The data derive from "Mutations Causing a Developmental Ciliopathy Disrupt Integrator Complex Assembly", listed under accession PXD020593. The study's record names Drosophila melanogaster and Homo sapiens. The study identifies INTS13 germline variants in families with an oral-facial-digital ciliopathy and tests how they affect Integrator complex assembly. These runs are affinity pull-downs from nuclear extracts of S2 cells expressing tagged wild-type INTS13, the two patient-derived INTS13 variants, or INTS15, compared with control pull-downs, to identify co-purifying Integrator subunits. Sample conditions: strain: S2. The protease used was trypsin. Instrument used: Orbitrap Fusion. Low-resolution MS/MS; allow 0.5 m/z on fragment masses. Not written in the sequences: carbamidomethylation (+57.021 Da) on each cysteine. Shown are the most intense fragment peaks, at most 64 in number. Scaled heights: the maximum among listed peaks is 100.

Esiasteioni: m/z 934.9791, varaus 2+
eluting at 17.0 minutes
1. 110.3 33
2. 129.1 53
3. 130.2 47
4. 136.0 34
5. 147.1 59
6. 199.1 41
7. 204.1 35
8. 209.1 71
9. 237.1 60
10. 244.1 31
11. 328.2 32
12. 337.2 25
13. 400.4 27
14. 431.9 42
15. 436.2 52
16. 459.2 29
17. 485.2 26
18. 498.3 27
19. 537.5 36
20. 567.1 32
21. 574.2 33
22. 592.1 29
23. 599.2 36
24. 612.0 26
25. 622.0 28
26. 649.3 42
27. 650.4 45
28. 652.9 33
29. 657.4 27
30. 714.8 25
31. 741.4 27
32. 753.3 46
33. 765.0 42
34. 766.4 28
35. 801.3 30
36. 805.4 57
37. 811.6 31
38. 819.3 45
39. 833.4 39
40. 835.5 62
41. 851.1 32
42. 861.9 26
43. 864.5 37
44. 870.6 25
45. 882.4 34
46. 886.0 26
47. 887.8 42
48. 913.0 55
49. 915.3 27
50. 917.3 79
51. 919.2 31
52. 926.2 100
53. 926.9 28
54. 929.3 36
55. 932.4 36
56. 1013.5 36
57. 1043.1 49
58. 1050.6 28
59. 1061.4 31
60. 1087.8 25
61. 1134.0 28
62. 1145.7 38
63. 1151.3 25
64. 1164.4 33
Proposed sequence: KAHVMEIQLNGGSIEDK (high, 99%)
Precursor error: -1.4 ppm
Bond coverage: 7 of 16
Neutral mass: 1867.944 Da
Order not shown by the fragments: K1-A2, M5-Q8, G11-D16
Peak identities: immonium H at 110.3; y1-H2O at 129.1; y1 at 147.1; b3 at 337.2; b4 at 436.2; y8-H2O at 801.3; y8 at 819.3; y15 2+ at 835.5; b16 2+ or y16-H2O 2+ at 861.9; y9-NH3 at 915.3; precursor-H2O 2+ at 926.2; precursor-NH3 2+ at 926.9; y9 at 932.4; b9 at 1050.6; b10 at 1164.4